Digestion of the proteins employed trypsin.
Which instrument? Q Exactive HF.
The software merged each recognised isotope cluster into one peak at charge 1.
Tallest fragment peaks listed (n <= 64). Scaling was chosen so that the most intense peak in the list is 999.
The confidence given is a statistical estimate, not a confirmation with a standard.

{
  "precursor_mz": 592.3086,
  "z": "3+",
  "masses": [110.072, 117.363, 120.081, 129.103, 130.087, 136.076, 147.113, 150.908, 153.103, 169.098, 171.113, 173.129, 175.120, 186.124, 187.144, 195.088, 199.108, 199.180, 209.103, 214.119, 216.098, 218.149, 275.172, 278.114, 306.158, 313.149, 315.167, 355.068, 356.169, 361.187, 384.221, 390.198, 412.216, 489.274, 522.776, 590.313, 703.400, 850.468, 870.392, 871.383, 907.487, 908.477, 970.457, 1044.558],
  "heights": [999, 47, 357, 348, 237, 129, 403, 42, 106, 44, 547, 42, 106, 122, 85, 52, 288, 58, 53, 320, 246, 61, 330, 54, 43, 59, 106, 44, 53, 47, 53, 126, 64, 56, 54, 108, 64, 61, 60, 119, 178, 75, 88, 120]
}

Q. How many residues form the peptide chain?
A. The peptide has 17 residues.

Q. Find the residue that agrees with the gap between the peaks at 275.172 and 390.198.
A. For a gap of 115.026, the match is aspartate (D), with residue mass 115.027.

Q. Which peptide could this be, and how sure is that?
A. TPTNVFAHGFLTVDGAK
Confidence: firm, 99%

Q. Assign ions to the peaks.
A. immonium H at 110.072 | immonium F at 120.081 | y1-18 at 129.103 | y1-17 at 130.087 | y1 at 147.113 | a2 at 171.113 | internal NV-28 at 186.124 | internal HG at 195.088 | b2 at 199.108 | internal AH at 209.103 | internal NV at 214.119 | internal TN at 216.098 | y2 at 218.149 | y3 at 275.172 | internal PTN at 313.149 | internal TNV at 315.167 | internal NVF at 361.187 | y4 at 390.198 | internal PTNV at 412.216 | y5 at 489.274 | y10(2+) at 522.776 | y6 at 590.313 | y7 at 703.400 | y8 at 850.468 | y9 at 907.487 | y10 at 1044.558

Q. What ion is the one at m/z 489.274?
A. mz=489.274; ion=y5; description=the last 5 residues (VDGAK), charge 1+

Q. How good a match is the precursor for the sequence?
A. Calculation gives m/z 592.3089, hence an error of -0.6 ppm.

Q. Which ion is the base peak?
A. At m/z 110.072 the ion is immonium H, which denotes the immonium ion of histidine.

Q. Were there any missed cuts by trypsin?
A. Zero missed sites.